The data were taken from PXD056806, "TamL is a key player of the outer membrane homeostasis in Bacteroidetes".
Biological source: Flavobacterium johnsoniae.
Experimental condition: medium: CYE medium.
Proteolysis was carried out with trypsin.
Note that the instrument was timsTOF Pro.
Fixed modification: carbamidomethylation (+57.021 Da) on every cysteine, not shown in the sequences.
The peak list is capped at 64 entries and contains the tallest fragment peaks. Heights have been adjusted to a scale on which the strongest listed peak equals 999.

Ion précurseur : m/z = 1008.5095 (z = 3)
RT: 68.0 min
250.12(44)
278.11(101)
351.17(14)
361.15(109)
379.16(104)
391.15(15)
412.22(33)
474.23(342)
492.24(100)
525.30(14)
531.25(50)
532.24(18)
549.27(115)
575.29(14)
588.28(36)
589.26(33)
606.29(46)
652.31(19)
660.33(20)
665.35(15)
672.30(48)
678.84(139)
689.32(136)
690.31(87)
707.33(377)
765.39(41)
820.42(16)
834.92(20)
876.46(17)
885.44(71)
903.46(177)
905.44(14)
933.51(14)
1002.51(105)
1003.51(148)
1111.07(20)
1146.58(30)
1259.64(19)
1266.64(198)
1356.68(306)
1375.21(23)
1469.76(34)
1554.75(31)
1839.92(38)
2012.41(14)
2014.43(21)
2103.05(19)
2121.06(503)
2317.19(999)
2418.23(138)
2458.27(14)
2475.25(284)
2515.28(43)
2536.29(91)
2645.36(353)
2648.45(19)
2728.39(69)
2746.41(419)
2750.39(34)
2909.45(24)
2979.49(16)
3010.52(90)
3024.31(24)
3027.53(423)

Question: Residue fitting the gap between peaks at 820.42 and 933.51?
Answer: The separation is 113.09, consistent with leucine or isoleucine (L/I) at residue mass 113.08.

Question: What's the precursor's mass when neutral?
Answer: Neutral mass = 3 × (m/z − 1.00728) = 3022.507 Da.

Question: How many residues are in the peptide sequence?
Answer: 28 residues.

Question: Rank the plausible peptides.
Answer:
1) NYTIGGTPVPGQSPNAIPNPDLKWEETK 0.99

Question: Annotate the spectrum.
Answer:
820.42 y6
933.51 y7
1259.64 y10
1356.68 y11
678.84 y11++
1469.76 y12
876.46 y15++
2121.06 y19
2317.19 y21
2418.23 y22
2475.25 y23
1266.64 y24++
2645.36 y25
2746.41 y26
2909.45 y27
278.11 b2
379.16 b3
492.24 b4
549.27 b5
606.29 b6
707.33 b7
903.46 b9
1554.75 b16
1003.51 y18-H2O++
2103.05 y19-H2O
2728.39 y26-H2O
361.15 b3-H2O
474.23 b4-H2O
531.25 b5-H2O
532.24 b5-NH3
588.28 b6-H2O
589.26 b6-NH3
689.32 b7-H2O
690.31 b7-NH3
885.44 b9-H2O
250.12 a2
351.17 a3
1002.51 precursor-H2O+++